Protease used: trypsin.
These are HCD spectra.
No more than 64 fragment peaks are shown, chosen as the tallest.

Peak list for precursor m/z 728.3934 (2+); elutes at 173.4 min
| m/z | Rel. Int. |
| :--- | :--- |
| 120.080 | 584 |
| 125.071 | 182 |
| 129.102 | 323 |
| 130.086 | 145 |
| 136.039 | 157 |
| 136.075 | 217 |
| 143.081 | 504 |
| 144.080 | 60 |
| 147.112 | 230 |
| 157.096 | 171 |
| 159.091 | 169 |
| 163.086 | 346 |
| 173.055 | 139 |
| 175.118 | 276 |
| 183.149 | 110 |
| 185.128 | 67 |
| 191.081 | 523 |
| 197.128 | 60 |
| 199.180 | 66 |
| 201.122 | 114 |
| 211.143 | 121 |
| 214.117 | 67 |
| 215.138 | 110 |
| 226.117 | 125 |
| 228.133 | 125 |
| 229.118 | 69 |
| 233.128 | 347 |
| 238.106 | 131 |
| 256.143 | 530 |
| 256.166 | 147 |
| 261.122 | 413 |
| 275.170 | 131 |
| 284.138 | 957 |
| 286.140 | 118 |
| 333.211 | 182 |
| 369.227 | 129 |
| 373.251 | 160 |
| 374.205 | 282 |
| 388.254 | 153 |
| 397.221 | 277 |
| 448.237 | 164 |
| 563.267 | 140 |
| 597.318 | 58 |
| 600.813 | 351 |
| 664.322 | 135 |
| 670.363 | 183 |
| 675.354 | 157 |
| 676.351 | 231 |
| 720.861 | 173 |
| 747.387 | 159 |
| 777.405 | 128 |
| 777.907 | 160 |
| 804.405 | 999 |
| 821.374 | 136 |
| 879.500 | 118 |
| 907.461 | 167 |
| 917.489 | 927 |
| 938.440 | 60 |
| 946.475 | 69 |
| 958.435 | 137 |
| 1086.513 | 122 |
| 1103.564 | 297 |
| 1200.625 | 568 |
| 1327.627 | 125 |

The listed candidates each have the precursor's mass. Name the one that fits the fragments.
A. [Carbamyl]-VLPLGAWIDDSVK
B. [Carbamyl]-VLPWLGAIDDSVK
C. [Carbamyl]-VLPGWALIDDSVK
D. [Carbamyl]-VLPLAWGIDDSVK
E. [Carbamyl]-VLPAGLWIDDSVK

The answer is B, [Carbamyl]-VLPWLGAIDDSVK.

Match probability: 99%
Assigned peaks: 804.41 is y8, 917.49 is y9, 1200.63 is y11, 143.08 is b1, 600.81 is y11^2+, 129.10 is y1-H2O, 1103.56 is y10, 397.22 is int(LPW), 676.35 is y6, 147.11 is y1, 333.21 is y3, 159.09 is imm. W, 448.24 is y4, 747.39 is y7, 256.17 is b2, 130.09 is y1-NH3, 563.27 is y5